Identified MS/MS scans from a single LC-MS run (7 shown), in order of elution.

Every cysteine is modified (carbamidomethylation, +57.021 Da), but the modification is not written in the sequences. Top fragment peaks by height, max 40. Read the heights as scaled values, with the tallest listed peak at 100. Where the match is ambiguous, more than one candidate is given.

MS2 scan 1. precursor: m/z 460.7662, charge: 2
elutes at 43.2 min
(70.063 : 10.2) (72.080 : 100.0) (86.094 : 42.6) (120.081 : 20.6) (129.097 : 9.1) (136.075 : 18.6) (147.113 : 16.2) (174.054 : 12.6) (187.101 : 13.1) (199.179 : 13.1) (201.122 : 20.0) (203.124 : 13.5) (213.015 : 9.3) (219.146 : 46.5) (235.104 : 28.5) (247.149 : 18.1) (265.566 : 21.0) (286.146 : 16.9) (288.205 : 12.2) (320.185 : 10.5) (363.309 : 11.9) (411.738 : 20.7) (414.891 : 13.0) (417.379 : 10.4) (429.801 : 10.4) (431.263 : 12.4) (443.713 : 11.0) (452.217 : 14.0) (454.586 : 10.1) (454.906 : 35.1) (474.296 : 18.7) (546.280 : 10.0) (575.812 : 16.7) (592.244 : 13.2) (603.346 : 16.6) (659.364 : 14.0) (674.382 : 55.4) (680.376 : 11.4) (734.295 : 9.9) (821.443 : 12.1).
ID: VFAESVLR
Estimated probability: 98%
Precursor error: +5.6 ppm | From protein: V-type proton ATPase subunit C (L484_008700, W9RB82)
Annotated peaks:
(70.063 : 10.2)[?] (72.080 : 100.0)[imm V] (86.094 : 42.6)[imm L/I] (120.081 : 20.6)[imm F] (129.097 : 9.1)[?] (136.075 : 18.6)[?] (147.113 : 16.2)[?] (174.054 : 12.6)[?] (187.101 : 13.1)[?] (199.179 : 13.1)[?] (201.122 : 20.0)[?] (203.124 : 13.5)[?] (213.015 : 9.3)[?] (219.146 : 46.5)[a2] (235.104 : 28.5)[?] (247.149 : 18.1)[b2] (265.566 : 21.0)[?] (286.146 : 16.9)[?] (288.205 : 12.2)[y2] (320.185 : 10.5)[?] (363.309 : 11.9)[?] (411.738 : 20.7)[?] (414.891 : 13.0)[?] (417.379 : 10.4)[?] (429.801 : 10.4)[?] (431.263 : 12.4)[?] (443.713 : 11.0)[?] (452.217 : 14.0)[?] (454.586 : 10.1)[?] (454.906 : 35.1)[?] (474.296 : 18.7)[y4] (546.280 : 10.0)[?] (575.812 : 16.7)[?] (592.244 : 13.2)[?] (603.346 : 16.6)[y5] (659.364 : 14.0)[?] (674.382 : 55.4)[y6] (680.376 : 11.4)[?] (734.295 : 9.9)[?] (821.443 : 12.1)[y7].

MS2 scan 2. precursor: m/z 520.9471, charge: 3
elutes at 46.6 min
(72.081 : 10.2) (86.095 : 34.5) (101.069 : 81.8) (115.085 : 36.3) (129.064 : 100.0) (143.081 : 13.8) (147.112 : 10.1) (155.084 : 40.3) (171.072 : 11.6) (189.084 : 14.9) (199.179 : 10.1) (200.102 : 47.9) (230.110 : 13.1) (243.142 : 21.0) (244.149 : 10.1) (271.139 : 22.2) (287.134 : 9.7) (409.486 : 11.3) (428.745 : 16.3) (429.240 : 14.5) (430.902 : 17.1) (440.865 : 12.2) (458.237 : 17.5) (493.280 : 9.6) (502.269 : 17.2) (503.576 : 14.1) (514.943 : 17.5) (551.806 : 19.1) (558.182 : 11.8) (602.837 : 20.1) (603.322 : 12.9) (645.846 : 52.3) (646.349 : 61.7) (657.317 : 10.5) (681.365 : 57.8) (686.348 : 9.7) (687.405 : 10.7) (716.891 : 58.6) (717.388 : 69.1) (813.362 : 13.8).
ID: GAAASTIDEVKETIR
Estimated probability: 90%
Precursor error: +2.5 ppm | From protein: Succinate--CoA ligase [ADP-forming] subunit beta, mitochondrial (L484_005931, W9R0G6)
Annotated peaks:
(72.081 : 10.2)[imm V] (86.095 : 34.5)[imm L/I] (101.069 : 81.8)[a2] (115.085 : 36.3)[internal AA-CO] (129.064 : 100.0)[b2] (143.081 : 13.8)[internal AA] (147.112 : 10.1)[?] (155.084 : 40.3)[?] (171.072 : 11.6)[?] (189.084 : 14.9)[?] (199.179 : 10.1)[?] (200.102 : 47.9)[b3] (230.110 : 13.1)[?] (243.142 : 21.0)[?] (244.149 : 10.1)[?] (271.139 : 22.2)[b4] (287.134 : 9.7)[?] (409.486 : 11.3)[?] (428.745 : 16.3)[y7-H2O++] (429.240 : 14.5)[y7-NH3++] (430.902 : 17.1)[?] (440.865 : 12.2)[?] (458.237 : 17.5)[?] (493.280 : 9.6)[?] (502.269 : 17.2)[?] (503.576 : 14.1)[?] (514.943 : 17.5)[precursor-H2O+++] (551.806 : 19.1)[y9++] (558.182 : 11.8)[?] (602.837 : 20.1)[?] (603.322 : 12.9)[?] (645.846 : 52.3)[y11++] (646.349 : 61.7)[y11++ M+1] (657.317 : 10.5)[?] (681.365 : 57.8)[y12++] (686.348 : 9.7)[?] (687.405 : 10.7)[?] (716.891 : 58.6)[?] (717.388 : 69.1)[?] (813.362 : 13.8)[?].

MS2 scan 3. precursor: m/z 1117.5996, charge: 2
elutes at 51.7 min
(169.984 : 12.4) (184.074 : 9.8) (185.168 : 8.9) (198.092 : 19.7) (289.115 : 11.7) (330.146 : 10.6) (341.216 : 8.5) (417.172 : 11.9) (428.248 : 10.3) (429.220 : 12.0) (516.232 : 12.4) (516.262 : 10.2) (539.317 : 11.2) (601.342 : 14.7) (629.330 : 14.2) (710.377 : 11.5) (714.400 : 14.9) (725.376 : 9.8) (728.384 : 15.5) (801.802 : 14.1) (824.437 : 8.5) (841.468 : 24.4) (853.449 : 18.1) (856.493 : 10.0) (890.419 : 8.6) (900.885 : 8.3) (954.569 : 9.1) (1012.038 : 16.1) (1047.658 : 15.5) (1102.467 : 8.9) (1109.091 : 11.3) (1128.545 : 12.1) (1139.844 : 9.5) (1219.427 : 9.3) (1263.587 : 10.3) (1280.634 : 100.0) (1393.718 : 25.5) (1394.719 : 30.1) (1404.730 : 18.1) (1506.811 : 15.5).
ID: LVSNSQVILPNSENTVGGHLR
Estimated probability: 90%
Precursor error: +1.4 ppm
Annotated peaks:
(169.984 : 12.4)[?] (184.074 : 9.8)[?] (185.168 : 8.9)[a2] (198.092 : 19.7)[?] (289.115 : 11.7)[internal SNS] (330.146 : 10.6)[?] (341.216 : 8.5)[internal QVI] (417.172 : 11.9)[internal SNSQ] (428.248 : 10.3)[internal SQVI] (429.220 : 12.0)[?] (516.232 : 12.4)[?] (516.262 : 10.2)[?] (539.317 : 11.2)[?] (601.342 : 14.7)[?] (629.330 : 14.2)[b6] (710.377 : 11.5)[b7-H2O] (714.400 : 14.9)[?] (725.376 : 9.8)[?] (728.384 : 15.5)[b7] (801.802 : 14.1)[?] (824.437 : 8.5)[b8-NH3] (841.468 : 24.4)[b8] (853.449 : 18.1)[y8] (856.493 : 10.0)[?] (890.419 : 8.6)[?] (900.885 : 8.3)[?] (954.569 : 9.1)[b9] (1012.038 : 16.1)[?] (1047.658 : 15.5)[?] (1102.467 : 8.9)[?] (1109.091 : 11.3)[precursor-NH3++] (1128.545 : 12.1)[?] (1139.844 : 9.5)[?] (1219.427 : 9.3)[?] (1263.587 : 10.3)[y12-NH3] (1280.634 : 100.0)[y12] (1393.718 : 25.5)[y13] (1394.719 : 30.1)[y13 M+1] (1404.730 : 18.1)[?] (1506.811 : 15.5)[y14].

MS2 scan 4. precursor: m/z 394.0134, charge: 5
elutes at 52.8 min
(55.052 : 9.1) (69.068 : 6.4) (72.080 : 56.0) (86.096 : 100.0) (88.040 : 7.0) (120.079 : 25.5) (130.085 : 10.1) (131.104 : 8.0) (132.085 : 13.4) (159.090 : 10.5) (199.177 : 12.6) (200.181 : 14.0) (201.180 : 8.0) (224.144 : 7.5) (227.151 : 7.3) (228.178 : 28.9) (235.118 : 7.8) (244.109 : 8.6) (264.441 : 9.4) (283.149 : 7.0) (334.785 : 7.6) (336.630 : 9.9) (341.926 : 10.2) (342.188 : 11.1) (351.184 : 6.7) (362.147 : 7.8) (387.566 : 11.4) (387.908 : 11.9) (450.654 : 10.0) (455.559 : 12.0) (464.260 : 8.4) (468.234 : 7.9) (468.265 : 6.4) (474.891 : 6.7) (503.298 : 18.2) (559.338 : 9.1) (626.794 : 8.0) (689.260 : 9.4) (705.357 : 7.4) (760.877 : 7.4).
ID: INVHLVPHSHDDVGWLK
Estimated probability: 85%
Other possibilities: LNVHLVPHSHDDVGWLK (5%)
Precursor error: +4.3 ppm
Annotated peaks (first sequence):
(55.052 : 9.1)[?] (69.068 : 6.4)[?] (72.080 : 56.0)[imm V] (86.096 : 100.0)[imm L/I] (88.040 : 7.0)[imm D] (120.079 : 25.5)[?] (130.085 : 10.1)[y1-NH3] (131.104 : 8.0)[?] (132.085 : 13.4)[?] (159.090 : 10.5)[imm W] (199.177 : 12.6)[?] (200.181 : 14.0)[?] (201.180 : 8.0)[?] (224.144 : 7.5)[?] (227.151 : 7.3)[?] (228.178 : 28.9)[?] (235.118 : 7.8)[internal PH] (244.109 : 8.6)[internal GW] (264.441 : 9.4)[?] (283.149 : 7.0)[?] (334.785 : 7.6)[?] (336.630 : 9.9)[?] (341.926 : 10.2)[?] (342.188 : 11.1)[?] (351.184 : 6.7)[?] (362.147 : 7.8)[?] (387.566 : 11.4)[?] (387.908 : 11.9)[?] (450.654 : 10.0)[?] (455.559 : 12.0)[b12+++] (464.260 : 8.4)[b4] (468.234 : 7.9)[?] (468.265 : 6.4)[?] (474.891 : 6.7)[?] (503.298 : 18.2)[y4] (559.338 : 9.1)[b5-H2O] (626.794 : 8.0)[?] (689.260 : 9.4)[internal PHSHDD] (705.357 : 7.4)[?] (760.877 : 7.4)[b14++].

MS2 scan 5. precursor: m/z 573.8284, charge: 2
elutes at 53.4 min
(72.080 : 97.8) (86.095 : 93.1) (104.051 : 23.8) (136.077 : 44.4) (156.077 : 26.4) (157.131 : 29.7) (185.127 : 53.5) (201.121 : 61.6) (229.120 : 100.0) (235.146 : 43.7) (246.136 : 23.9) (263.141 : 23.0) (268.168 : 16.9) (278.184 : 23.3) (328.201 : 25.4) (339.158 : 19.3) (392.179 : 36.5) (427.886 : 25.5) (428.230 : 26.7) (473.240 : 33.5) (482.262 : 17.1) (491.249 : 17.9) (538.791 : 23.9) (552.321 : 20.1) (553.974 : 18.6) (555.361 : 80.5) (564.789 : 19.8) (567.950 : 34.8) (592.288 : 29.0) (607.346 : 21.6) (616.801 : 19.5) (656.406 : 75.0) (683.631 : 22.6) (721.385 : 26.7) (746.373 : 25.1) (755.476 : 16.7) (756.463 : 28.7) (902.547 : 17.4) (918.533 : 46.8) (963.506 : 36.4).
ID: EVYVTPAVLR
Estimated probability: 90%
Precursor error: -1.9 ppm | From protein: Protein mago nashi-like protein (L484_017223, W9R3J9)
Annotated peaks:
(72.080 : 97.8)[imm V] (86.095 : 93.1)[imm L/I] (104.051 : 23.8)[?] (136.077 : 44.4)[imm Y] (156.077 : 26.4)[?] (157.131 : 29.7)[?] (185.127 : 53.5)[?] (201.121 : 61.6)[a2] (229.120 : 100.0)[b2] (235.146 : 43.7)[?] (246.136 : 23.9)[?] (263.141 : 23.0)[?] (268.168 : 16.9)[?] (278.184 : 23.3)[y5++] (328.201 : 25.4)[?] (339.158 : 19.3)[?] (392.179 : 36.5)[b3] (427.886 : 25.5)[?] (428.230 : 26.7)[?] (473.240 : 33.5)[b4-H2O] (482.262 : 17.1)[?] (491.249 : 17.9)[b4] (538.791 : 23.9)[?] (552.321 : 20.1)[?] (553.974 : 18.6)[?] (555.361 : 80.5)[y5] (564.789 : 19.8)[?] (567.950 : 34.8)[?] (592.288 : 29.0)[b5] (607.346 : 21.6)[?] (616.801 : 19.5)[?] (656.406 : 75.0)[y6] (683.631 : 22.6)[?] (721.385 : 26.7)[?] (746.373 : 25.1)[?] (755.476 : 16.7)[y7] (756.463 : 28.7)[?] (902.547 : 17.4)[?] (918.533 : 46.8)[y8] (963.506 : 36.4)[?].

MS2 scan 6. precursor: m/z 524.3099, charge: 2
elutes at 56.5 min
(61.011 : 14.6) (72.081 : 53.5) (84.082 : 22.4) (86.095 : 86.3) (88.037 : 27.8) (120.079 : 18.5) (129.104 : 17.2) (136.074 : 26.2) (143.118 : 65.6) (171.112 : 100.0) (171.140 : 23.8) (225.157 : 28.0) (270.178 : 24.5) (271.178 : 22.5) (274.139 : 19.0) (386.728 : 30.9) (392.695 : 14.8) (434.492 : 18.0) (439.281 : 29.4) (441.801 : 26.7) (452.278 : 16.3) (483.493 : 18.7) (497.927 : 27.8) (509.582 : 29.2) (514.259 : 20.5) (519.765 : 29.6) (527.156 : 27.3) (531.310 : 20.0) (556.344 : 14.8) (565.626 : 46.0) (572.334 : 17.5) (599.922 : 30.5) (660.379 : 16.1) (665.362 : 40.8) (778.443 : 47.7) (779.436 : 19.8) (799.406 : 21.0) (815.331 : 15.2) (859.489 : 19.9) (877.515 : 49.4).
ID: AVVINVTGFK
Estimated probability: 85%
Other possibilities: something else (15%)
Precursor error: -6.9 ppm | From protein: Pyrrolidone-carboxylate peptidase (L484_027751, W9S1N9)
Annotated peaks:
(61.011 : 14.6)[?] (72.081 : 53.5)[imm V] (84.082 : 22.4)[imm K-NH3] (86.095 : 86.3)[imm L/I] (88.037 : 27.8)[?] (120.079 : 18.5)[imm F] (129.104 : 17.2)[?] (136.074 : 26.2)[?] (143.118 : 65.6)[a2] (171.112 : 100.0)[b2] (171.140 : 23.8)[?] (225.157 : 28.0)[?] (270.178 : 24.5)[b3] (271.178 : 22.5)[?] (274.139 : 19.0)[?] (386.728 : 30.9)[?] (392.695 : 14.8)[?] (434.492 : 18.0)[?] (439.281 : 29.4)[?] (441.801 : 26.7)[?] (452.278 : 16.3)[?] (483.493 : 18.7)[?] (497.927 : 27.8)[?] (509.582 : 29.2)[?] (514.259 : 20.5)[?] (519.765 : 29.6)[?] (527.156 : 27.3)[?] (531.310 : 20.0)[?] (556.344 : 14.8)[?] (565.626 : 46.0)[?] (572.334 : 17.5)[?] (599.922 : 30.5)[?] (660.379 : 16.1)[?] (665.362 : 40.8)[y6] (778.443 : 47.7)[y7] (779.436 : 19.8)[?] (799.406 : 21.0)[?] (815.331 : 15.2)[?] (859.489 : 19.9)[y8-H2O] (877.515 : 49.4)[y8].

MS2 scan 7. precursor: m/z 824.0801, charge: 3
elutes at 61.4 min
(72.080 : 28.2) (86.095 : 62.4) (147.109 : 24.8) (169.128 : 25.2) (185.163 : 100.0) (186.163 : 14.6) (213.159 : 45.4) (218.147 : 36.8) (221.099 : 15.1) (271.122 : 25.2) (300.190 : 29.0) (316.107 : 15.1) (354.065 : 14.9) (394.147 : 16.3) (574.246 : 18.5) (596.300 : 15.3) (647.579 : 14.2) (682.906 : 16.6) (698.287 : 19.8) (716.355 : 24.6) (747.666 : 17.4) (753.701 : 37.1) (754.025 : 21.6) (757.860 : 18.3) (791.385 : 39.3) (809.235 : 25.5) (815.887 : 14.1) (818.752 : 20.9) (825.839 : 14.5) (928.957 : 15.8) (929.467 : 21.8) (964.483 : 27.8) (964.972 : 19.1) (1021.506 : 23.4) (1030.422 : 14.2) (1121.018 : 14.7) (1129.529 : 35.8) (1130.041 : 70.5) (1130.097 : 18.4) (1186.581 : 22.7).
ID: VLSENAETLELISQHQAMEEAK
Estimated probability: 90%
Precursor error: +5.2 ppm | From protein: Phospholipase-like protein (L484_008367, W9SLU2)
Annotated peaks:
(72.080 : 28.2)[imm V] (86.095 : 62.4)[imm L/I] (147.109 : 24.8)[?] (169.128 : 25.2)[?] (185.163 : 100.0)[a2] (186.163 : 14.6)[?] (213.159 : 45.4)[b2] (218.147 : 36.8)[y2] (221.099 : 15.1)[?] (271.122 : 25.2)[?] (300.190 : 29.0)[b3] (316.107 : 15.1)[?] (354.065 : 14.9)[?] (394.147 : 16.3)[?] (574.246 : 18.5)[?] (596.300 : 15.3)[b6-H2O] (647.579 : 14.2)[?] (682.906 : 16.6)[?] (698.287 : 19.8)[?] (716.355 : 24.6)[?] (747.666 : 17.4)[?] (753.701 : 37.1)[?] (754.025 : 21.6)[?] (757.860 : 18.3)[?] (791.385 : 39.3)[?] (809.235 : 25.5)[?] (815.887 : 14.1)[?] (818.752 : 20.9)[?] (825.839 : 14.5)[?] (928.957 : 15.8)[y16++] (929.467 : 21.8)[y16++ M+1] (964.483 : 27.8)[y17++] (964.972 : 19.1)[?] (1021.506 : 23.4)[y18++] (1030.422 : 14.2)[?] (1121.018 : 14.7)[y20-NH3++] (1129.529 : 35.8)[y20++] (1130.041 : 70.5)[?] (1130.097 : 18.4)[?] (1186.581 : 22.7)[?].

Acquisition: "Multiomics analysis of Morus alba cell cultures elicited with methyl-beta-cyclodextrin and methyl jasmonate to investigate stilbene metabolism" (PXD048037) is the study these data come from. The sample comes from Morus alba. Experimental condition: material: suspension culture cells; extract: total protein, phenol extraction, tryptic digest; time: 24 h. Proteins were subjected to digestion with trypsin. Acquisition: CID on 6550 iFunnel Q-TOF LC/MS.